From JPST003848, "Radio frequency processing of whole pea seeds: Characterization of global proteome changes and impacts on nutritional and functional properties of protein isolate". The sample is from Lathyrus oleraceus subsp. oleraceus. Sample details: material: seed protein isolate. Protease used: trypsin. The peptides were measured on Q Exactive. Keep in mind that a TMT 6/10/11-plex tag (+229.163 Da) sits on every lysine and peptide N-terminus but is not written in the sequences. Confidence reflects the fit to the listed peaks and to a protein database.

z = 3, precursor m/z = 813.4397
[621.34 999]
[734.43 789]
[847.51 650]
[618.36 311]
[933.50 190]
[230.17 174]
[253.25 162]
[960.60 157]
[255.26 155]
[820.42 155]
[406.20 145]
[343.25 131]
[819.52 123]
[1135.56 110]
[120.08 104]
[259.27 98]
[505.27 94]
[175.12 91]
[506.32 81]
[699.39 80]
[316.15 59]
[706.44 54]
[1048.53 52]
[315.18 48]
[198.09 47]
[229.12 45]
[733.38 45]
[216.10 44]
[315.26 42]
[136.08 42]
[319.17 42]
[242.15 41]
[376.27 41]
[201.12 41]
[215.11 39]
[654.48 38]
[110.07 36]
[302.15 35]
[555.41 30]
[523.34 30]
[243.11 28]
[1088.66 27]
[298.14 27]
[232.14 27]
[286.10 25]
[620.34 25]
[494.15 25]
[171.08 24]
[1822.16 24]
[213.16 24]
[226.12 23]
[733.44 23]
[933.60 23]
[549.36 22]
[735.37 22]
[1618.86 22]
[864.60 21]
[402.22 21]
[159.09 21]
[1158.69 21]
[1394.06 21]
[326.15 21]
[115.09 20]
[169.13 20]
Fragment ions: 621.34 is b3; 734.43 is b4; 847.51 is b5; 618.36 is y6; 933.50 is y9; 230.17 is intact tag; 960.60 is b6; 820.42 is y8; 406.20 is y4; 343.25 is b1; 819.52 is a5; 1135.56 is y11; 505.27 is y5; 175.12 is y1; 506.32 is b2; 316.15 is internal SDL; 706.44 is a4; 1048.53 is y10; 198.09 is internal NT-H2O; 229.12 is internal DL; 733.38 is y7; 216.10 is internal NT; 315.26 is a1; 136.08 is immonium Y; 319.17 is y3; 242.15 is internal LQ; 201.12 is internal LS; 215.11 is y2-NH3; 302.15 is y3-NH3; 243.11 is internal QN; 1088.66 is b7; 298.14 is internal SDL-H2O; 232.14 is y2; 213.16 is internal LV
ID: LYDLLLQNTSDLSDLVSSGR
Est. probability: 0.99
Modified residues: only the fixed ones
Elemental formula: C103[13C]4H177N26[15N]O37
Monoisotopic mass: 2437.2903 Da
Mass error: +2.8 ppm
Matched intensity: 80%
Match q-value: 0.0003
Protein's organism: Pisum sativum